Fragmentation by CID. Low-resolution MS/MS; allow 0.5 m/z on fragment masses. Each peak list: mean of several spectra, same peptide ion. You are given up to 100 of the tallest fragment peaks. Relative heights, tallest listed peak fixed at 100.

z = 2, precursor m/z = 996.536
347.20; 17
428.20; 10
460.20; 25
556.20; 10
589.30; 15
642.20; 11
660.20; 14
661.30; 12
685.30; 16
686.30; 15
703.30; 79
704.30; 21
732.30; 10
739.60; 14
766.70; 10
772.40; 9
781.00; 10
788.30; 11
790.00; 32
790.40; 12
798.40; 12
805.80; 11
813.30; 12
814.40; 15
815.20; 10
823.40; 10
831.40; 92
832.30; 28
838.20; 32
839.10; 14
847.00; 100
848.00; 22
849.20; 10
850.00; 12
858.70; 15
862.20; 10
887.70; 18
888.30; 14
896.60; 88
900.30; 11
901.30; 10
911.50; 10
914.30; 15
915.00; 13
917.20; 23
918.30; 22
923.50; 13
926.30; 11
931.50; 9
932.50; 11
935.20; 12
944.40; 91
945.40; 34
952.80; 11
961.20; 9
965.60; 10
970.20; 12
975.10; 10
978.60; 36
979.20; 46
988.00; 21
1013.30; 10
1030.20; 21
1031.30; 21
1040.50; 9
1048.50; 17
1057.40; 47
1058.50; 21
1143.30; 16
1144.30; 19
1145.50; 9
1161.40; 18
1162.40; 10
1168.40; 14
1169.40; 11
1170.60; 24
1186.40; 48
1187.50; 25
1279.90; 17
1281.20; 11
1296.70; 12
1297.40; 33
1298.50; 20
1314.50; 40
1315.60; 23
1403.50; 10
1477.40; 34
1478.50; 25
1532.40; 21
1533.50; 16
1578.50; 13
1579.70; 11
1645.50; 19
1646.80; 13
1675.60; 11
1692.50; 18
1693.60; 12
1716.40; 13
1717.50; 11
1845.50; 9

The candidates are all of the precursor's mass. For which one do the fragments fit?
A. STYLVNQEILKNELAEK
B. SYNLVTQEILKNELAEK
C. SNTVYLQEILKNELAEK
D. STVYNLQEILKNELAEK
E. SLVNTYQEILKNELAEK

Candidate E, SLVNTYQEILKNELAEK. Matching b and y ions: 21 for A, 22 for B, 21 for C, 21 for D and 28 for E.

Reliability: very high, 99%
Fragment annotation:
347.20,y3
460.20,y4
589.30,y5
703.30,y6
831.40,y7
944.40,y8
1057.40,y9
1186.40,y10
1314.50,y11
1477.40,y12
1578.50,y13
790.00,y13++
847.00,y14++
896.60,y15++
935.20,b8
1048.50,b9
1161.40,b10
1403.50,b12
813.30,y7-H2O
660.20,b6-H2O
788.30,b7-H2O
917.20,b8-H2O
704.30,y6 isotope
832.30,y7 isotope
945.40,y8 isotope
1058.50,y9 isotope
1162.40,b10 isotope
1187.50,y10 isotope
1315.60,y11 isotope
1478.50,y12 isotope
1579.70,y13 isotope